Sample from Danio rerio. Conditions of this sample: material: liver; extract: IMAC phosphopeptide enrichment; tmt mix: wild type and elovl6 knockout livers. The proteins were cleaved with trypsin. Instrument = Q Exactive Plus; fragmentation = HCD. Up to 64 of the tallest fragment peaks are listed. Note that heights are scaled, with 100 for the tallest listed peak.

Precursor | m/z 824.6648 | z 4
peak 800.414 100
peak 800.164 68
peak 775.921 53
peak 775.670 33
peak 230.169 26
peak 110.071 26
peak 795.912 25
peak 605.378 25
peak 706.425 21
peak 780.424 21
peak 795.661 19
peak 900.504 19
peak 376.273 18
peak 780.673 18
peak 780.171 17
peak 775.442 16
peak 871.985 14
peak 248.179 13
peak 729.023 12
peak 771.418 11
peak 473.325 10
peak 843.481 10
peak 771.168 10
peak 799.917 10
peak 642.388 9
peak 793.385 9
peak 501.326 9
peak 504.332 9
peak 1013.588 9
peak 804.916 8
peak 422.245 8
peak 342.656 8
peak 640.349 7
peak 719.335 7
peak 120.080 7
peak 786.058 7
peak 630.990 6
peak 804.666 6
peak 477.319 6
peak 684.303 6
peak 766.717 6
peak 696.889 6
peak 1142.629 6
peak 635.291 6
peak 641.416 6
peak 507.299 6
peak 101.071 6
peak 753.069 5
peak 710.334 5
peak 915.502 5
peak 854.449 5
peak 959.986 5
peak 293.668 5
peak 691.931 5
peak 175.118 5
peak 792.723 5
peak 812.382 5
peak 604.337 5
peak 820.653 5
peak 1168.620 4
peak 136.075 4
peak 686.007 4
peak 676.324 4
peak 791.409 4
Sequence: [TMT6plex]-S[Phospho]MRPIQSSATS[Phospho]PAISIHELGHTGATK[TMT6plex]
Confidence: 40%
Alternatives: [TMT6plex]-S[Phospho]MRPIQSSATSPAIS[Phospho]IHELGHTGATK[TMT6plex], 15%; [TMT6plex]-SMRPIQSS[Phospho]ATS[Phospho]PAISIHELGHTGATK[TMT6plex], 5%; [TMT6plex]-SMRPIQS[Phospho]SATS[Phospho]PAISIHELGHTGATK[TMT6plex], 5%
Fragment ions, assuming the first:
ion	m/z
prec-H3PO4++++ isotope	800.414
prec-H3PO4++++	800.164
whole tag	230.169
H immonium	110.071
y4+	605.378
y5+	706.425
y7+	900.504
y1+	376.273
y15-H2O++	871.985
y6+	843.481
y8+	1013.588
y6++	422.245
b3++	342.656
y10++	640.349
b11-H3PO4++	719.335
y2+	477.319
b3+	684.303
y11++	696.889
y9+	1142.629
y8++	507.299
Q immonium	101.071
y16-H3PO4++	915.502
b16-H3PO4++	959.986
b3-H3PO4++	293.668